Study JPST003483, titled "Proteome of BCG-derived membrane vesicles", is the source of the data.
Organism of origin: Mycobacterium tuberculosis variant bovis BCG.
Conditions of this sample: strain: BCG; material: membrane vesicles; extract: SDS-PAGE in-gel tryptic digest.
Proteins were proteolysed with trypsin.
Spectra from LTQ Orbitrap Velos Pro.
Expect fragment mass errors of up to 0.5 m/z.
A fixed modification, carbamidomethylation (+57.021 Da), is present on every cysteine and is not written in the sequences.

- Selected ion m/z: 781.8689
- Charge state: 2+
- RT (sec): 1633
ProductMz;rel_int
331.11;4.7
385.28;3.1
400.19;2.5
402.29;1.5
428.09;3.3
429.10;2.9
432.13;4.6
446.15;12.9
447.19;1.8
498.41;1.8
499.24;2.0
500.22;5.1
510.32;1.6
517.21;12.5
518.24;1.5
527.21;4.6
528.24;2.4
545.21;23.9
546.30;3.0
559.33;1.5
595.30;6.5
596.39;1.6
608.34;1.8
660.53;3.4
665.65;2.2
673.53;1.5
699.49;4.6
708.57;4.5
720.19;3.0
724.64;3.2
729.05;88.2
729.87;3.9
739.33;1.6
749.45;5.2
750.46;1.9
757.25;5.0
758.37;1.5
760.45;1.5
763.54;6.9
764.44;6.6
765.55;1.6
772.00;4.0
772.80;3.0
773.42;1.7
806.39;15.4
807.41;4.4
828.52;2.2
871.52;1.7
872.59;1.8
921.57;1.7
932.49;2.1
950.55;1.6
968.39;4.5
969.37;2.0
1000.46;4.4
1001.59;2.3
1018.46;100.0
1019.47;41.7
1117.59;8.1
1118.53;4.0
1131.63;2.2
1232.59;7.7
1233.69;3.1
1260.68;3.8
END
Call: CGLDVPDGPGPPPRE, probability 99%
Modified residues: only the fixed ones | Theoretical neutral mass: 1561.7195 Da | Explained intensity: 60% | Backbone bonds with an ion: 6 of 14 | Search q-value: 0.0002 | Organism: Mycobacterium tuberculosis | Observed mass: 1561.723 Da | Residues the ladder does not order: C1-L3, P6-D7, P9-G10, P11-E15
Annotation:
1018.46	y10
1019.47	y10 isotope
545.21	b5
806.39	y8
446.15	b4
517.21	a5
1117.59	y11
1232.59	y12
595.30	y5
749.45	y7
757.25	b7
331.11	b3
527.21	b5-18
968.39	b10
1000.46	y10-18
807.41	y8 isotope
1118.53	y11 isotope
428.09	b4-18
1233.69	y12 isotope
546.30	b5 isotope
1001.59	y10-18 isotope
969.37	b10 isotope
750.46	y7 isotope
447.19	b4 isotope
596.39	y5 isotope
739.33	b7-18
758.37	b7 isotope